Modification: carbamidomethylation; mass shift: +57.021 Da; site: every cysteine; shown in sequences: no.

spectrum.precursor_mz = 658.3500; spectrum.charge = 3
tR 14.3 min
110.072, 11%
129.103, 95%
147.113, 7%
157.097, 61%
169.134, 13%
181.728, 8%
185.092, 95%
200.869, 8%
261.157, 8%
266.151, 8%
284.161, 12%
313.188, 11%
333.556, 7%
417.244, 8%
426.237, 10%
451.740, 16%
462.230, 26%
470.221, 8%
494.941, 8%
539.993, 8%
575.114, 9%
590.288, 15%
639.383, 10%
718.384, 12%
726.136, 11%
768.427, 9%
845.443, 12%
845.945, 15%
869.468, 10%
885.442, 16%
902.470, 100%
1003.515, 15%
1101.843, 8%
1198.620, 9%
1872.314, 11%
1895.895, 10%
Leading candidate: SPVKAGVETTTPSKQSNNK
Probability correct: 0.99
Runners-up: none in contention
PTMs: none
Molecular formula: C82H141N25O31
Theoretical neutral mass: 1972.0225 Da
Error: +2.9 ppm
Cleavages seen: 12 of 18
Order taken from the database: S1-P2, K4-V7, P12-S13, S16-N17
Matched peaks: 902.470 = y8, 129.103 = y1-18, 185.092 = b2, 157.097 = a2, 462.230 = y4, 885.442 = y8-17, 451.740 = y8^2+, 590.288 = y5, 845.945 = y16^2+ M+1, 1003.515 = y9, 284.161 = b3, 845.443 = y16^2+, 718.384 = y6, 313.188 = int. PSK, 869.468 = b9, 639.383 = b7, 426.237 = b9-18^2+, 768.427 = b8, 261.157 = y2, 266.151 = b3-18, 147.113 = y1

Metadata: The biological source of the sample is Homo sapiens. Experimental condition: strain: EBV-transformed B-lymphoblastoid cell line; material: cells; medium: RPMI with 10% fetal calf serum; extract: HLA-DQ bound peptides, anti-DQ affinity purification and acid elution; method: nano-LC C18, Q Exactive data-dependent acquisition, positive mode. Precursor fragmentation: HCD.